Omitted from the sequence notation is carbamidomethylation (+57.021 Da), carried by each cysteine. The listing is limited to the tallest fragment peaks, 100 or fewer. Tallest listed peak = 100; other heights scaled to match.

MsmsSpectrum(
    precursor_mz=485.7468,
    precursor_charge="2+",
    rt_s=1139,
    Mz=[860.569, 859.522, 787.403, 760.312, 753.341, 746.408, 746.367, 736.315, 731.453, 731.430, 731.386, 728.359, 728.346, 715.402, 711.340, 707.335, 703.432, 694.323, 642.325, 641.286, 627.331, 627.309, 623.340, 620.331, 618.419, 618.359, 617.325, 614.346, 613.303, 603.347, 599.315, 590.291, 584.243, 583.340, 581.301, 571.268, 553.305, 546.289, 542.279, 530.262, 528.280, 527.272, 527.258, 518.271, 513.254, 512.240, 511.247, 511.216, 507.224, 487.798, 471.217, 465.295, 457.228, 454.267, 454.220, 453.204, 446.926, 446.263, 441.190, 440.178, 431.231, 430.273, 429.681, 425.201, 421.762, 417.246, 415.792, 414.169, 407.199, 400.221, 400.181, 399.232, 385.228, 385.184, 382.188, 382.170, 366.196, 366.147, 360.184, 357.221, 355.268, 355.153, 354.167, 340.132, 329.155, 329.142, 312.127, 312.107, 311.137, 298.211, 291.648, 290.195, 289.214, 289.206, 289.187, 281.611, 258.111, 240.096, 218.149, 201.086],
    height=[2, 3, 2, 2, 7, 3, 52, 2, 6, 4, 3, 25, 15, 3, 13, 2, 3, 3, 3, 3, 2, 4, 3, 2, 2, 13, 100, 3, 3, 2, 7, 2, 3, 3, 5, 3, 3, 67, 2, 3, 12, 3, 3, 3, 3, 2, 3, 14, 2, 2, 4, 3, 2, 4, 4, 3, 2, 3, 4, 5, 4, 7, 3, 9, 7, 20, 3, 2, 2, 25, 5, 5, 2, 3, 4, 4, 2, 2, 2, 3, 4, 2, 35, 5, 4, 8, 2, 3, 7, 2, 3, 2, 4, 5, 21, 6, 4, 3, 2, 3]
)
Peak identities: int(EA) (201.09); y2 (218.15); y3 (289.19); b3 (354.17); y4-H2O (399.23); int(AEQA) (400.18); y4-NH3 (400.22); y4 (417.25); b4 (425.20); y5-H2O (528.28); y5 (546.29); y6-H2O (599.32); y6 (617.33); y7-H2O (728.36); b7-NH3 (736.32); y7 (746.37); b7 (753.34)
Putative peptide: [Gln->pyro-Glu]-QLEAEQAAK
Estimated probability: 0.99
Elemental formula: C41H67N11O16; Precursor mass error: +2.4 ppm; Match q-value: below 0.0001; Source protein: Large ribosomal subunit protein bL19 (rplS, Q57AY9)

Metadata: The sample was sourced from Brucella abortus. The digest was prepared with trypsin. Acquisition instrument: timsTOF Pro.